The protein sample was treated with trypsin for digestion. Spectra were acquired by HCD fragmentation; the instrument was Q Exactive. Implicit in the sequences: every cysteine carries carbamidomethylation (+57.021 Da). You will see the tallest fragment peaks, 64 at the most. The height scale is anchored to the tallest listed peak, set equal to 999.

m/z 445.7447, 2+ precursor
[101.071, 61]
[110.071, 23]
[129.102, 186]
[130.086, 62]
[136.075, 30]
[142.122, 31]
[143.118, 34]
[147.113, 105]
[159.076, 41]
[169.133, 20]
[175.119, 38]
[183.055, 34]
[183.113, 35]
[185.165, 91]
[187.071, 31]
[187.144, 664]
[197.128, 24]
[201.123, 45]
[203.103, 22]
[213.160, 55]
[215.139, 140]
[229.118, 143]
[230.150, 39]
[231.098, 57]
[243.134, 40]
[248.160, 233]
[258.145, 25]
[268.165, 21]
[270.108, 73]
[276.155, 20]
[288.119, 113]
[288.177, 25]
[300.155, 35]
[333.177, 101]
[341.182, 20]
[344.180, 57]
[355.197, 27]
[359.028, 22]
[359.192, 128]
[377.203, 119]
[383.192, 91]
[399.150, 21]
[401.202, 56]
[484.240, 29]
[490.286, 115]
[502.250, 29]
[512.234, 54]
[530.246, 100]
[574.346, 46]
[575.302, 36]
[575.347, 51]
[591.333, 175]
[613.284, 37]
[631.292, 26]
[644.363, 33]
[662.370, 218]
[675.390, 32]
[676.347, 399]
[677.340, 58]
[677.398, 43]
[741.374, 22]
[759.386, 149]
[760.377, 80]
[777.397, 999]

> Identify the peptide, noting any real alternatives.
  IN[+0.9840]ATLETK (prob. 0.99)

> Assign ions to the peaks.
777.397 (y7); 187.144 (internal TL-28); 248.160 (y2); 662.370 (y6); 129.102 (y1-18); 591.333 (y5); 759.386 (y7-18); 229.118 (b2); 215.139 (internal TL); 359.192 (y3-18); 377.203 (y3); 490.286 (y4); 288.119 (internal N[+0.9840]AT); 147.113 (y1); 383.192 (b4-18); 760.377 (y7-17); 270.108 (internal N[+0.9840]AT-18); 130.086 (y1-17); 231.098 (internal ET); 344.180 (internal TLE); 401.202 (b4); 201.123 (a2); 159.076 (internal N[+0.9840]A-28); 243.134 (internal LE); 230.150 (y2-18); 300.155 (b3); 644.363 (y6-18); 187.071 (internal N[+0.9840]A); 197.128 (internal TL-18); 203.103 (internal ET-28)

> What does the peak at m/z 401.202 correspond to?
Ion b4 is the peak at m/z 401.202: the first 4 residues (INAT), charge 1+.

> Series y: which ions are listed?
y1, y2, y3, y4, y5, y6 and y7.

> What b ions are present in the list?
b2, b3 and b4.